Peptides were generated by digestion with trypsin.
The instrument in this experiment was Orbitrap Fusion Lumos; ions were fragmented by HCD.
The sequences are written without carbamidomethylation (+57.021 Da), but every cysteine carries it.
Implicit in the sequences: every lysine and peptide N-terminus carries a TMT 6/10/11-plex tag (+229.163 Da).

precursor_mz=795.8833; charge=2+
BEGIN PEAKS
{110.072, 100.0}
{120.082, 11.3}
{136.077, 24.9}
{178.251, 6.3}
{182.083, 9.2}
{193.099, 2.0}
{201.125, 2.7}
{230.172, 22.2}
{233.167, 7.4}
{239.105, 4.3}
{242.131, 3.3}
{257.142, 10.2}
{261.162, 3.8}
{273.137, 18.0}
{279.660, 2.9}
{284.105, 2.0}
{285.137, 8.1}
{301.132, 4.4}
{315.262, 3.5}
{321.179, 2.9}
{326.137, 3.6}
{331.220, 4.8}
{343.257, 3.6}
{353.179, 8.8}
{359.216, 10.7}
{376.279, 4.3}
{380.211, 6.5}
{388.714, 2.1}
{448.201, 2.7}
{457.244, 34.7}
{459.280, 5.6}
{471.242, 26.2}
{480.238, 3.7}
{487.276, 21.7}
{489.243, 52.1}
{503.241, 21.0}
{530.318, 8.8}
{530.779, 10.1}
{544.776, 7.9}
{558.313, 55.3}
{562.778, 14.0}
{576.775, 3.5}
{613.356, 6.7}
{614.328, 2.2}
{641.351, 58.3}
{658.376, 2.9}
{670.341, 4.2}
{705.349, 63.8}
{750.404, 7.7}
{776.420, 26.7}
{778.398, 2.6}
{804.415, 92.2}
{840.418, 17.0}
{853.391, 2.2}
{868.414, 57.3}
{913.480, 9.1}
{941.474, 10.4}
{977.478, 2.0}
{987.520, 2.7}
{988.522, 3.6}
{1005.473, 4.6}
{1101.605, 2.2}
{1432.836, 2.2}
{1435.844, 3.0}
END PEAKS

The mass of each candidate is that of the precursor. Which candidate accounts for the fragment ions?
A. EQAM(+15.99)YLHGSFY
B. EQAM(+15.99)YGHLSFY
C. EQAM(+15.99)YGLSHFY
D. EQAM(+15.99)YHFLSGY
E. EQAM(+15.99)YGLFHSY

Answer: D
b and y ions that find a matching peak: 6 for A, 6 for B, 6 for C, 11 for D and 6 for E.

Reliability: 99%
Ions assigned: Imm-H at 110.072; b5-CH4SO at 804.415; b4 at 705.349; b4-CH4SO at 641.351; b5 at 868.414; b3 at 558.313; Imm-Y at 136.077; tag ion at 230.172; b2 at 487.276; b6²⁺ at 503.241; internal YH-CO at 273.137; a5 at 840.418; Imm-F at 120.082; b1 at 359.216; b6-CH4SO at 941.474; internal HF-CO at 257.142; y1 at 182.083; a3 at 530.318; internal HF at 285.137; internal FL-CO at 233.167; a2 at 459.280; a1 at 331.220; b6 at 1005.473; internal YH at 301.132; y2 at 239.105; internal FL at 261.162; y3 at 326.137; b7²⁺ at 576.775; internal LS at 201.125; internal YHF at 448.201; a6 at 977.478